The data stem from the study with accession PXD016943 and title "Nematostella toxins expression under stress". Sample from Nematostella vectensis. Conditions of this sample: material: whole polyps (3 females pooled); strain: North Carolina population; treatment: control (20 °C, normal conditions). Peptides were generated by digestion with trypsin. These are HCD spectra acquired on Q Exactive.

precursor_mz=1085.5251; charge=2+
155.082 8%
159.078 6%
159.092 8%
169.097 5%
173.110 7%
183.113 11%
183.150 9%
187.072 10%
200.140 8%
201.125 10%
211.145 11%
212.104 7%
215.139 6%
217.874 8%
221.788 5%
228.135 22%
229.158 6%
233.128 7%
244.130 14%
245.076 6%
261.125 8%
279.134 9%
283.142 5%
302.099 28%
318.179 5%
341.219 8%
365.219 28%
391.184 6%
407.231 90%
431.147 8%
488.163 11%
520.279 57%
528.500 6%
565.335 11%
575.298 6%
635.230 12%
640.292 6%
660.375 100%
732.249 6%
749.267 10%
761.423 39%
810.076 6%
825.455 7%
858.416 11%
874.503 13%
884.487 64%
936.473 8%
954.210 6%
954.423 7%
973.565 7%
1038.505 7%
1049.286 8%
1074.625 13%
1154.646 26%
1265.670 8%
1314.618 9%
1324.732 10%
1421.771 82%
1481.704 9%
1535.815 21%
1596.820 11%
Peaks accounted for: 660.38 y6, 407.23 y3, 1421.77 y13, 761.42 y7, 302.10 b3, 1535.82 y14, 874.50 y8, 1074.63 y10, 635.23 b6, 183.11 int(TV-H2O), 488.16 b5, 187.07 b2, 1324.73 y12, 201.13 int(TV), 749.27 b7, 261.13 int(PY), 155.08 int(PG), 431.15 b4, 233.13 int(PY-CO), 212.10 int(NP), 973.57 y9, 732.25 b7-NH3, 245.08 int(DE), 215.14 int(IT), 159.08 a2
Best hit: DADEGFNPSYTVITPGVPYK (99%)
PTMs: none | Elemental formula: C99H144N22O33 | Monoisotopic mass: 2169.0266 Da | Precursor mass error: +4.2 ppm | Bond coverage: 13 of 19 | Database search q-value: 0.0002 | Measured neutral mass: 2169.036 Da | Residues whose order the peaks leave open: D1-A2, S9-Y10, P15-V17, P18-K20